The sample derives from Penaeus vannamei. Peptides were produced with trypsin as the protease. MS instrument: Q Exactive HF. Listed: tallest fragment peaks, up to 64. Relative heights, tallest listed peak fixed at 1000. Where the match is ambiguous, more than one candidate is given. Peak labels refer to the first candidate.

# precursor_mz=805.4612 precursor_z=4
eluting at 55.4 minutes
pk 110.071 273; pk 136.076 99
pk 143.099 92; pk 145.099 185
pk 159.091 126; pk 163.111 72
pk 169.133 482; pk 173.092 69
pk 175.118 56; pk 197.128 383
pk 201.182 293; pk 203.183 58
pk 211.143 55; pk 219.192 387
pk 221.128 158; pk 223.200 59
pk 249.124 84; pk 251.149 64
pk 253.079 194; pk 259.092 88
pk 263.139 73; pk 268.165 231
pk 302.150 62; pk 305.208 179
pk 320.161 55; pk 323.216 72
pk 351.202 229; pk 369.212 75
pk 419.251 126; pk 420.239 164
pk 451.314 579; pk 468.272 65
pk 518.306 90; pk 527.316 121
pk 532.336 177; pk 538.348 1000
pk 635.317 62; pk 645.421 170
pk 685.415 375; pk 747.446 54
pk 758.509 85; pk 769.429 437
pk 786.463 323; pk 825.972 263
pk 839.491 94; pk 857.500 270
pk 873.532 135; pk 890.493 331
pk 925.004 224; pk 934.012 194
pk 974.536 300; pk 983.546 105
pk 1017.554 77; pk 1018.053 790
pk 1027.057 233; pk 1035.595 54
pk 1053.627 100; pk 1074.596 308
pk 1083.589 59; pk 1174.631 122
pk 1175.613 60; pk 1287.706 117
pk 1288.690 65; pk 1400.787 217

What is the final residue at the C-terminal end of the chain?
Lysine, symbol K.

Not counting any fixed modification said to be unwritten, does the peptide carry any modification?
Yes, as follows: an iTRAQ 8-plex tag on the N-terminus and an iTRAQ 8-plex tag on K24.

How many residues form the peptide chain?
A total of 24 residues.

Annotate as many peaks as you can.
451.314: y1; 538.348: y2; 685.415: y3; 786.463: y4; 857.500: y5; 1053.627: y7; 527.316: y7^2; 419.251: b1; 532.336: b2; 645.421: b3; 758.509: b4; 873.532: b5; 1174.631: b8; 1287.706: b9; 1400.787: b10; 769.429: b11^2; 825.972: b12^2; 890.493: b13^2; 934.012: b14^2; 983.546: b15^2; 1027.057: b16^2; 1083.589: b17^2; 839.491: y5-H2O; 1035.595: y7-H2O; 518.306: y7-H2O^2; 925.004: b14-H2O^2; 974.536: b15-H2O^2; 1018.053: b16-H2O^2; 1074.596: b17-H2O^2; 169.133: internal PV-CO; 173.092: internal AT; 197.128: internal PV; 211.143: internal LP; 221.128: internal TF-CO; 249.124: internal TF; 251.149: internal IH; 268.165: internal PVA; 302.150: internal ATF-H2O; 320.161: internal ATF; 369.212: internal PVAT; 110.071: Imm-H

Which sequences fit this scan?
(itraq8)-NLLLDEGDLIHIESVSLPVATFSK(itraq8) (99%)

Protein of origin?
Ubiquitin fusion degradation protein 1 homolog (C7M84_014507, A0A423STA6), residues 97 to 120 (other genes whose proteins hold it: 1).